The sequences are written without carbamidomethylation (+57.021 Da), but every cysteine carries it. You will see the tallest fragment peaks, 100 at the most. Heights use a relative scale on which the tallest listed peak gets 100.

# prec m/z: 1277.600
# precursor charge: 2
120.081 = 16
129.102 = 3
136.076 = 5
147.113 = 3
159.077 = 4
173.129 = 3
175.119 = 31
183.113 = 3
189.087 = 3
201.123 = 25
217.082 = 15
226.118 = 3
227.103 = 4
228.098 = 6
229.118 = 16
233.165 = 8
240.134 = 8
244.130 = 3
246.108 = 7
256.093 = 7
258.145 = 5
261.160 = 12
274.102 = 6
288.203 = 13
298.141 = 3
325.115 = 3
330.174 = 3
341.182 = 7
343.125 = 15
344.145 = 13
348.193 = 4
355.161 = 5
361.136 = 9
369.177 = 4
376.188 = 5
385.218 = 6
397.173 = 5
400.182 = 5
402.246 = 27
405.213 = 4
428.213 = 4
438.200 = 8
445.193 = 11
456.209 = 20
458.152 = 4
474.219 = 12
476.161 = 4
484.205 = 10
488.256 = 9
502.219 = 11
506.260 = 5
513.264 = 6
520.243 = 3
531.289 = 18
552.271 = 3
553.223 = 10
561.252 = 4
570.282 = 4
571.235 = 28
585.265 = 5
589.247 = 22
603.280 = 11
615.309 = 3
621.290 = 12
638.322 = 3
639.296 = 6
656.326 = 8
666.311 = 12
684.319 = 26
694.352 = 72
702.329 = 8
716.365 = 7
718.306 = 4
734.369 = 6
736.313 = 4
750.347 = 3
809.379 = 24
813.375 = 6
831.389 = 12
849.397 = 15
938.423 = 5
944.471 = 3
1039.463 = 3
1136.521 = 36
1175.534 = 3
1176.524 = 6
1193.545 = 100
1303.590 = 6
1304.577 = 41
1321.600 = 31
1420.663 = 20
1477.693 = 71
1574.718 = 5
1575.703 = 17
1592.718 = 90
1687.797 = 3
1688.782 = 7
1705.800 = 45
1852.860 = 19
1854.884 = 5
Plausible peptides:
1. DIDTGSLFLDGVQGPTEDYENLR | 0.99
Formula: C110H168N28O42
Intensity explained: 81%
Assigned peaks: [(1193.55, "y10"), (1592.72, "y14"), (694.35, "y5"), (1477.69, "y13"), (1705.80, "y15"), (1304.58, "y11-NH3"), (1136.52, "y9"), (175.12, "y1"), (1321.60, "y11"), (571.24, "b6-H2O"), (402.25, "y3"), (684.32, "b7-H2O"), (201.12, "a2"), (809.38, "y6"), (589.25, "b6"), (1420.66, "y12"), (1852.86, "y16"), (531.29, "y4"), (1575.70, "y14-NH3"), (229.12, "b2"), (120.08, "immonium F"), (217.08, "int DT"), (849.40, "b8"), (344.15, "b3"), (288.20, "y2"), (831.39, "b8-H2O"), (474.22, "a5"), (261.16, "int LF"), (445.19, "b4"), (502.22, "b5"), (484.21, "b5-H2O"), (361.14, "int DTGS"), (233.17, "int LF-CO"), (240.13, "int GSL-H2O"), (702.33, "b7"), (256.09, "int DTG-H2O"), (246.11, "int TGS"), (1688.78, "y15-NH3"), (1176.52, "y10-NH3"), (1303.59, "y11-H2O"), (228.10, "int TGS-H2O"), (385.22, "y3-NH3"), (274.10, "int DTG"), (376.19, "int FLD"), (136.08, "immonium Y"), (258.15, "int GSL"), (1574.72, "y14-H2O"), (400.18, "int DGVQ"), (938.42, "y7"), (348.19, "int SLF"), (159.08, "int TG"), (405.21, "int GSLF"), (561.25, "a6"), (1175.53, "y10-H2O"), (520.24, "int YENL"), (944.47, "b9-H2O"), (1687.80, "y15-H2O"), (189.09, "int DT-CO"), (1039.46, "y8")]

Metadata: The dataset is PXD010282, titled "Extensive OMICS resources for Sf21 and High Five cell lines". The study covers Spodoptera frugiperda and Trichoplusia ni. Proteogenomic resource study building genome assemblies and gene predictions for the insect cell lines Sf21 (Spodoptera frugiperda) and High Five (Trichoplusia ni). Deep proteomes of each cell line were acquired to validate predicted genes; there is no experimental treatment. Conditions of this sample: strain: Sf21; material: cells; extract: tryptic peptides, high pH reversed-phase prefractionated; method: MaxQuant Andromeda peak list, HCD FTMS. Digest: trypsin. Fragment m/z values are singly charged equivalents where a charge could be assigned, and as recorded otherwise.